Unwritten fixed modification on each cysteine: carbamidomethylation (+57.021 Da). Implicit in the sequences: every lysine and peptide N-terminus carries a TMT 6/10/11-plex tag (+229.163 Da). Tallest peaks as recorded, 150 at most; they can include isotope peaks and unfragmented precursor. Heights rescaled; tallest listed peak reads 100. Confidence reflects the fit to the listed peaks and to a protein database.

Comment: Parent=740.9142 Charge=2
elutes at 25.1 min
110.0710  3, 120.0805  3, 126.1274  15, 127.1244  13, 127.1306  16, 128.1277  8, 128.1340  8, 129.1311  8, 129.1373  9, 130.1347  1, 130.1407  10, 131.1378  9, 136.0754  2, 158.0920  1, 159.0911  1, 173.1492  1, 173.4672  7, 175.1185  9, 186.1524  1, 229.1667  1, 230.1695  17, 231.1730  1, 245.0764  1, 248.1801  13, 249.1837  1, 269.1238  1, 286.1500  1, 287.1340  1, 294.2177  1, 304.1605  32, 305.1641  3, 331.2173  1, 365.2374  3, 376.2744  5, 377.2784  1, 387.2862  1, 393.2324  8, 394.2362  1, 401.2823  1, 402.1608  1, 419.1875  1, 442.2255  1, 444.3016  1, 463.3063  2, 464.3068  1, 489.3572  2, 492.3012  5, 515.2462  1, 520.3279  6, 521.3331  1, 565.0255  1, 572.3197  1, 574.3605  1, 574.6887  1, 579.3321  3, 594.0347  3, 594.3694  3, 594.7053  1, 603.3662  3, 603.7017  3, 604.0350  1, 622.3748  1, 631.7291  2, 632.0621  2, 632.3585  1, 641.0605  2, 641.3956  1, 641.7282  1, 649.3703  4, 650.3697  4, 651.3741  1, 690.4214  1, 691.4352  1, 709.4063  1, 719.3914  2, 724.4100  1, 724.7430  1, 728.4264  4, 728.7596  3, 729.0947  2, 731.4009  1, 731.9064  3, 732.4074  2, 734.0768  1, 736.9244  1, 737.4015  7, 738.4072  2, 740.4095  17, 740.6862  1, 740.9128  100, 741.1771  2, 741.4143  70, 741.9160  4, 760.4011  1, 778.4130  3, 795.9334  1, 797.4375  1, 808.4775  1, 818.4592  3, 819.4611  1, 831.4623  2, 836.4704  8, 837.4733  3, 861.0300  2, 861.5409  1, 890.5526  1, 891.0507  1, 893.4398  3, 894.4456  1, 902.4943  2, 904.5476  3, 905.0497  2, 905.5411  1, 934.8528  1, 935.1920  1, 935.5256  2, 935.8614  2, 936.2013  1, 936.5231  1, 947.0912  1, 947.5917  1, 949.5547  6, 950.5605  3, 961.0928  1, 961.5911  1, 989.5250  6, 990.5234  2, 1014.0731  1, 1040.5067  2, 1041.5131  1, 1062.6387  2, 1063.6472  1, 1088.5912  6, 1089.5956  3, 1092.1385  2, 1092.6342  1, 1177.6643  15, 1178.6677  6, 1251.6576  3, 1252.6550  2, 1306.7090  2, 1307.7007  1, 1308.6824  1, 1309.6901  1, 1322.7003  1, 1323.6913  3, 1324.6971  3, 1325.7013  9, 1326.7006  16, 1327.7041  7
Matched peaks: y1 +R (175.1185); y2 +E (304.1605); y3 +D (419.1875); y7 (831.4623); y8 +A (902.4943); y9 +S (989.5250); y10 +V (1088.5912); b1 +Y (393.2324); b2 +V (492.3012); b3 +S (579.3321); b5 +AS (737.4015); b6 +V (836.4704); b7 +I (949.5547); b8 +L (1062.6387); b9 +D (1177.6643); b10 +E (1306.7090); y1-NH3 (158.0920); y2-H2O (286.1500); y2-NH3 (287.1340); y3-NH3 (402.1608); y4-NH3 (515.2462); b4-H2O (632.3585); b5-H2O (719.3914); b6-H2O (818.4592); a1 (365.2374); a5 (709.4063); a6 (808.4775); prec-H2O²⁺ (731.9064); prec²⁺ (740.9128); int DE (245.0764); immonium Y (136.0754); intact tag (230.1695); tag reporter (126.1274); tag reporter (127.1244); tag reporter (127.1306); tag reporter (128.1277); tag reporter (128.1340); tag reporter (129.1311); tag reporter (129.1373); tag reporter (130.1347); tag reporter (130.1407); tag reporter (131.1378); intact tag isotope (231.1730); y2 isotope (305.1641); b1 isotope (394.2362); prec-H2O²⁺ isotope (732.4074); b5 isotope (738.4072); prec²⁺ isotope (741.4143); prec²⁺ 2nd isotope (741.9160); b6-H2O isotope (819.4611); b6 isotope (837.4733); b7 isotope (950.5605); y9 isotope (990.5234); b8 isotope (1063.6472); y10 isotope (1089.5956); b9 isotope (1178.6677)
Interpretation: YVSASVILDER (prob. 99%)
Theoretical neutral mass: 1479.8136 Da; Precursor error: +0.2 ppm; Share of listed intensity explained: 68%; Organism: Chaetomium thermophilum; Order taken from the database: none

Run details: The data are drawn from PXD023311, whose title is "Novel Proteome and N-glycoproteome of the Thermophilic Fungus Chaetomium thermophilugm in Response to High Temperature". Organism of origin: Thermochaetoides thermophila. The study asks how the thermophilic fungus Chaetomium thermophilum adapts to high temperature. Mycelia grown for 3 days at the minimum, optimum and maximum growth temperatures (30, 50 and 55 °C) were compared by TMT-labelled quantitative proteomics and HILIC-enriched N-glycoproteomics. Sample conditions: strain: CGMCC 3.17990; material: mycelium; medium: CCM medium; time: 3 days growth; temperature: 30, 50 and 55 °C mixed in one TMT set; fraction: 17. Enzyme: trypsin. Instrument: Q Exactive Plus (fragmentation by HCD).